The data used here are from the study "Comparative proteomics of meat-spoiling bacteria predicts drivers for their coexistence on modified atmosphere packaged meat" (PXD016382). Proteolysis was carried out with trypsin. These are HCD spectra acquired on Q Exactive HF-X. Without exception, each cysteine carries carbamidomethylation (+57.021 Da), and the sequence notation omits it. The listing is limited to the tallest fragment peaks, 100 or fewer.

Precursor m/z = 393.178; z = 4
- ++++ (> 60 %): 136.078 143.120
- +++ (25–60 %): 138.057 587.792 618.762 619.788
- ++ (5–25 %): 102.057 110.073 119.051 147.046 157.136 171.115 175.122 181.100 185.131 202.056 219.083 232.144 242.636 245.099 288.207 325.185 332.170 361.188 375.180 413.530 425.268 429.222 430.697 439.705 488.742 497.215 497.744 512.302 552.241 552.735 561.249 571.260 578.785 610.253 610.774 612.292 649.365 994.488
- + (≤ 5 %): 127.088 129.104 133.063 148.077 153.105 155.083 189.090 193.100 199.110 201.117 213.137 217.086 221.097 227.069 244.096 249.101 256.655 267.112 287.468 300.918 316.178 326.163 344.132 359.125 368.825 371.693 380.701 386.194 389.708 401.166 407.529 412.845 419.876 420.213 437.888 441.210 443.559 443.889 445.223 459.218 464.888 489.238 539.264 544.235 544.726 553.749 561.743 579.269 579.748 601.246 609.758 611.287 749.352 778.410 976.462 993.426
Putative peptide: YGIDQDEHNHEGR (near certain)
Modified residues: none
Chemical formula: C64H92N22O25
Matched intensity: 36%
Backbone bonds with an ion: 10 of 12
Protein's organism: Brochothrix thermosphacta
Precursor neutral mass: 1568.683 Da
Residues the ladder does not order: Y1-G2, N9-H10
Assignments:
* 175.122 = y1
* 232.144 = y2
* 361.188 = y3
* 181.100 = y3(2+)
* 612.292 = y5
* 749.352 = y6
* 375.180 = y6(2+)
* 439.705 = y7(2+)
* 993.426 = y8
* 497.215 = y8(2+)
* 561.249 = y9(2+)
* 618.762 = y10(2+)
* 412.845 = y10(3+)
* 221.097 = b2
* 430.697 = y7-18(2+)
* 552.241 = y9-18(2+)
* 552.735 = y9-17(2+)
* 609.758 = y10-18(2+)
* 610.253 = y10-17(2+)
* 193.100 = a2
* 359.125 = internal-DQD
* 102.057 = E immonium
* 110.073 = H immonium
* 136.078 = Y immonium
Apparently also in the isolation window: LAM[Oxidation]PM[Oxidation]SEEHSHLR (4+), giving b2 185.131, y2 288.207, b3 332.170, y3 425.268, b4 429.222, y4 512.302, y5 649.365, y6 778.410, y8 994.488